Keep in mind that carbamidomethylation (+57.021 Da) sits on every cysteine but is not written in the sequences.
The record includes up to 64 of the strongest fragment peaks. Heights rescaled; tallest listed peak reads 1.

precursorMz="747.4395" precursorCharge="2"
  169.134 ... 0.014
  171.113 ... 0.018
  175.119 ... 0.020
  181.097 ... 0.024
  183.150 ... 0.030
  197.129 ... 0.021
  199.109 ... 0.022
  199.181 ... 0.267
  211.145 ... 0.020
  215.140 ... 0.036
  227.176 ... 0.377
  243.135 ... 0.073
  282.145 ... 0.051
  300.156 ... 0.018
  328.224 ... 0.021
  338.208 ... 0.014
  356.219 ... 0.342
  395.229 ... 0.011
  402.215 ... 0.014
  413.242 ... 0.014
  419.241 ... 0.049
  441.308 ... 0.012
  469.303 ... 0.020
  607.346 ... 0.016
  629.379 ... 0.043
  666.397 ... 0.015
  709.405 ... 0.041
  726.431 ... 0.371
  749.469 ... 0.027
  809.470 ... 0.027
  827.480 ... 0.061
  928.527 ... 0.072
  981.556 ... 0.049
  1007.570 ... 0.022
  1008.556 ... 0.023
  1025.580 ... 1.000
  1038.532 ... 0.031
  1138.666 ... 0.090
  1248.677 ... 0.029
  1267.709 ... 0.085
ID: LLELPTTPPLPFR
Certainty: 99%
PTMs: none
Calculated monoisotopic mass: 1492.8654 Da
Precursor mass error: -0.6 ppm
Share of listed intensity explained: 94%
Backbone bonds with an ion: 9 of 12
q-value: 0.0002
From protein: Glutathione-regulated potassium-efflux system ancillary protein KefF (kefF, A0ABY3Z1J0)
Position in protein: 214-226
Organism: Streptomyces rimosus
Observed mass: 1492.864 Da
Peak assignments:
  169.134 ... 0.014 [?]
  171.113 ... 0.018 [int. PT-CO]
  175.119 ... 0.020 [y1]
  181.097 ... 0.024 [int. PT-H2O]
  183.150 ... 0.030 [int. LP-CO]
  197.129 ... 0.021 [?]
  199.109 ... 0.022 [int. PT]
  199.181 ... 0.267 [a2]
  211.145 ... 0.020 [int. LP]
  215.140 ... 0.036 [int. LE-CO]
  227.176 ... 0.377 [b2]
  243.135 ... 0.073 [int. LE]
  282.145 ... 0.051 [int. PTT-H2O]
  300.156 ... 0.018 [int. PTT]
  328.224 ... 0.021 [a3]
  338.208 ... 0.014 [b3-H2O]
  356.219 ... 0.342 [b3]
  395.229 ... 0.011 [?]
  402.215 ... 0.014 [y3-NH3]
  413.242 ... 0.014 [int. LPTT]
  419.241 ... 0.049 [y3]
  441.308 ... 0.012 [a4]
  469.303 ... 0.020 [b4]
  607.346 ... 0.016 [int. PTTPPL]
  629.379 ... 0.043 [y5]
  666.397 ... 0.015 [?]
  709.405 ... 0.041 [y6-NH3]
  726.431 ... 0.371 [y6]
  749.469 ... 0.027 [?]
  809.470 ... 0.027 [y7-H2O]
  827.480 ... 0.061 [y7]
  928.527 ... 0.072 [y8]
  981.556 ... 0.049 [?]
  1007.570 ... 0.022 [y9-H2O]
  1008.556 ... 0.023 [y9-NH3]
  1025.580 ... 1.000 [y9]
  1038.532 ... 0.031 [?]
  1138.666 ... 0.090 [y10]
  1248.677 ... 0.029 [?]
  1267.709 ... 0.085 [y11]

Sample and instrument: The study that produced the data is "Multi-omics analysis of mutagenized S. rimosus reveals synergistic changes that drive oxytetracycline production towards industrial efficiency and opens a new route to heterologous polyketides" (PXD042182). The sample material stems from Streptomyces rimosus subsp. rimosus. Recorded for this sample: material: cells. Proteins were digested with trypsin. The instrument in this experiment was Q Exactive HF. Processing: isotope clusters collapsed and converted to charge 1; other peaks left as measured.